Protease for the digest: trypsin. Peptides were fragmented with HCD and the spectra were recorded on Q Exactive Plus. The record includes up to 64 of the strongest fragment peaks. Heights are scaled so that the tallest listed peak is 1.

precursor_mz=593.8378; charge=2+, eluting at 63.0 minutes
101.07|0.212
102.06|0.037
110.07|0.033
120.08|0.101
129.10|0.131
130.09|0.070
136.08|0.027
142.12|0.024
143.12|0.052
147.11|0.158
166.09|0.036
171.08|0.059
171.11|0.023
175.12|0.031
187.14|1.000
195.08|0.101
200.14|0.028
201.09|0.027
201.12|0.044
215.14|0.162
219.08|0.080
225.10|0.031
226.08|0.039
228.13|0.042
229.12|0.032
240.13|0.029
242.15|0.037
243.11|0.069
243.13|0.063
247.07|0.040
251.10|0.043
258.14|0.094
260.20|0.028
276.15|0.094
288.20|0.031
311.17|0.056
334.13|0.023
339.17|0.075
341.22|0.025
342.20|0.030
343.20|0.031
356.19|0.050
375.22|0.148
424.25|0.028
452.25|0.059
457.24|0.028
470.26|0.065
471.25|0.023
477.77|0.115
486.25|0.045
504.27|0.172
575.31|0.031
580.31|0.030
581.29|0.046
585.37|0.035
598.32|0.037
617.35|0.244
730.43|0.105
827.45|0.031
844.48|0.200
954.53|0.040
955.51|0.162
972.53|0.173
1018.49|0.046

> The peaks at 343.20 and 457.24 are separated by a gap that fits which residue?
Observed 114.04, residue mass 114.04, matched to asparagine (N).

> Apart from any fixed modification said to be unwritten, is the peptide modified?
No modifications to list.

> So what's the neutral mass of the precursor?
1185.661 Da, calculated as (m/z − 1.00728) × 2.

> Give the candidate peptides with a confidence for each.
TLQNILEVEK
P(correct): 0.99

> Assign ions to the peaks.
187.14 a2, 617.35 y5, 101.07 imm(Q), 844.48 y7, 972.53 y8, 504.27 y4, 215.14 b2, 955.51 y8-NH3, 147.11 y1, 375.22 y3, 129.10 y1-H2O, 477.77 y8-H2O 2+, 730.43 y6, 258.14 y2-H2O, 276.15 y2, 130.09 y1-NH3, 243.11 QN internal, 470.26 NILE internal, 243.13 LE internal, 486.25 y4-H2O, 201.12 EV-CO internal, 228.13 NI internal, 954.53 y8-H2O, 102.06 imm(E), 242.15 LQ internal, 229.12 EV internal, 343.20 b3, 827.45 y7-NH3, 342.20 LEV internal, 457.24 b4, 200.14 NI-CO internal, 341.22 NIL internal

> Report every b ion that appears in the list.
b2, b3 and b4.